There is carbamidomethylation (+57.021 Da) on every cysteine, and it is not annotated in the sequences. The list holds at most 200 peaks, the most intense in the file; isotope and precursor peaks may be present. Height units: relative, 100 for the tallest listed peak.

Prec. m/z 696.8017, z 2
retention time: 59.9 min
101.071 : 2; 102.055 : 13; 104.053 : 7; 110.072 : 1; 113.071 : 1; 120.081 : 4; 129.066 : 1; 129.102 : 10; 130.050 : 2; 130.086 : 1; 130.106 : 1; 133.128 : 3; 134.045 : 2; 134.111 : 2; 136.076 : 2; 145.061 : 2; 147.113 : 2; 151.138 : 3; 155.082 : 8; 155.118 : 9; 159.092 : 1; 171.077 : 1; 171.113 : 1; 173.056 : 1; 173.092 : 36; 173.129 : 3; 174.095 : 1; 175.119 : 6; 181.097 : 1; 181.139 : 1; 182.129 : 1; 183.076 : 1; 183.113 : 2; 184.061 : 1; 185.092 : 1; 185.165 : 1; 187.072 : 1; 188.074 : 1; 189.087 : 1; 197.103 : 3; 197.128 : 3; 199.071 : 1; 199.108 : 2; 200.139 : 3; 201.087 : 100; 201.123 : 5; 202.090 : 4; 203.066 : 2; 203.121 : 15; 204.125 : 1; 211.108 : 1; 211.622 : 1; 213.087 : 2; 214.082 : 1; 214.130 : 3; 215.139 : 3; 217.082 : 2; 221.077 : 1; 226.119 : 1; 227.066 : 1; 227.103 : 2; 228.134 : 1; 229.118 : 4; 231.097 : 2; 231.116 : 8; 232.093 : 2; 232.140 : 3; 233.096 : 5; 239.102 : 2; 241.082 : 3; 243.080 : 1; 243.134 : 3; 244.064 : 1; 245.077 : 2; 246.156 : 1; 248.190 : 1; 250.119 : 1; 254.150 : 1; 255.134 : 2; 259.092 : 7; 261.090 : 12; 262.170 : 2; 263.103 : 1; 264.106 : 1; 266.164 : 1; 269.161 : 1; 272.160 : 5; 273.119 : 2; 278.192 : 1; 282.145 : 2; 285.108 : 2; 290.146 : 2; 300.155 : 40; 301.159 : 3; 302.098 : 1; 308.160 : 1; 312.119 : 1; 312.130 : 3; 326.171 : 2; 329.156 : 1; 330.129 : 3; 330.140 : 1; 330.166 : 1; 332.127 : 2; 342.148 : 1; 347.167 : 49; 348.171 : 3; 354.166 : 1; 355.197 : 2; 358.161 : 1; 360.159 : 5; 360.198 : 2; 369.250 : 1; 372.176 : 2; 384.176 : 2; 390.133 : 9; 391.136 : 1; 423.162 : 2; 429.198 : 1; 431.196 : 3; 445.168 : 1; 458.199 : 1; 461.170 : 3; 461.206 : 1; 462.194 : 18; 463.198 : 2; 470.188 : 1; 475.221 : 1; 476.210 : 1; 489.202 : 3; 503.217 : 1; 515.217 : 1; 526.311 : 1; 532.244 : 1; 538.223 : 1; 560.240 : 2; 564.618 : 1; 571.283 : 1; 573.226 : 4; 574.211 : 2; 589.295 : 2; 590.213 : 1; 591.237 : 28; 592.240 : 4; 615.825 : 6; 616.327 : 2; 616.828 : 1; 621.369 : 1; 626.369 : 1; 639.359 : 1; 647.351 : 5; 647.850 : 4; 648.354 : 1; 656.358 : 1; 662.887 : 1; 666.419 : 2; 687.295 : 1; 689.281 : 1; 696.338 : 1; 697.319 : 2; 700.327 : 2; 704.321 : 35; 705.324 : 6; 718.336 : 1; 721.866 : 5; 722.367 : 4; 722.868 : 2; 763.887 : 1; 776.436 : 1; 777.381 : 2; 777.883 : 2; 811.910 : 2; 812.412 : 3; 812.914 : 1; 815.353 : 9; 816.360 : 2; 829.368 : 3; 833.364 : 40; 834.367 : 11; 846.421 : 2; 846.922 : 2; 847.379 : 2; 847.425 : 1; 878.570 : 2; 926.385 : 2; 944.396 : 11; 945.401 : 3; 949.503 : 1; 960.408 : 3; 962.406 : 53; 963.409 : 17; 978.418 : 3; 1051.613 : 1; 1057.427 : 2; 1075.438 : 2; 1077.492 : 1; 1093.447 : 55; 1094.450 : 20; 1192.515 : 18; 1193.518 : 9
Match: AEVMEEIEDGRD 0.99
Modified residues: none; Theoretical neutral mass: 1391.5875 Da; Mass error: +1.0 ppm; Protein: Serine/threonine-protein kinase 10 (STK10, O94804); Order not shown by the fragments: A1-E2
Assignments: [(134.05, "y1+"), (290.15, "y2+"), (347.17, "y3+"), (462.19, "y4+"), (591.24, "y5+"), (704.32, "y6+"), (833.36, "y7+"), (962.41, "y8+"), (1093.45, "y9+"), (1192.52, "y10+"), (201.09, "b2+"), (300.16, "b3+"), (431.20, "b4+"), (560.24, "b5+"), (689.28, "b6+"), (273.12, "y2-NH3+"), (329.16, "y3-H2O+"), (330.14, "y3-NH3+"), (445.17, "y4-NH3+"), (573.23, "y5-H2O+"), (574.21, "y5-NH3+"), (687.30, "y6-NH3+"), (815.35, "y7-H2O+"), (944.40, "y8-H2O+"), (1075.44, "y9-H2O+"), (538.22, "y9-H2O++"), (183.08, "b2-H2O+"), (282.15, "b3-H2O+"), (173.09, "a2+"), (272.16, "a3+"), (532.24, "a5+"), (145.06, "DG-CO internal"), (173.06, "DG internal"), (201.12, "EV-CO internal"), (203.12, "VM-CO internal"), (211.11, "EV-H2O internal"), (214.13, "GR internal"), (215.14, "EI-CO internal"), (217.08, "ED-CO internal"), (227.07, "ED-H2O internal"), (229.12, "EV internal"), (231.10, "EE-CO internal"), (231.12, "VM internal"), (233.10, "ME-CO internal"), (241.08, "EE-H2O internal"), (243.08, "ME-H2O internal"), (243.13, "EI internal"), (245.08, "ED internal"), (259.09, "EE internal"), (261.09, "ME internal"), (302.10, "EDG internal"), (342.15, "EVM-H2O internal"), (354.17, "EEI-H2O internal"), (358.16, "IED internal"), (360.16, "EVM internal"), (372.18, "EEI internal"), (390.13, "MEE internal"), (458.20, "EDGR internal"), (489.20, "EVME internal"), (503.22, "MEEI internal"), (102.06, "imm(E)"), (104.05, "imm(M)"), (174.10, "a2+ M+1"), (202.09, "b2+ M+1"), (204.13, "VM-CO internal M+1"), (301.16, "b3+ M+1"), (348.17, "y3+ M+1"), (391.14, "MEE internal M+1"), (463.20, "y4+ M+1"), (592.24, "y5+ M+1"), (705.32, "y6+ M+1"), (816.36, "y7-H2O+ M+1"), (834.37, "y7+ M+1"), (945.40, "y8-H2O+ M+1"), (963.41, "y8+ M+1"), (1094.45, "y9+ M+1"), (1193.52, "y10+ M+1")]

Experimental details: Source organism: Homo sapiens. The sample: material: T lymphocyte nuclei; extract: TiO2 phosphopeptide enrichment; silac mix: resting vs IL-2 stimulated 5 min. Fragmentation type: HCD.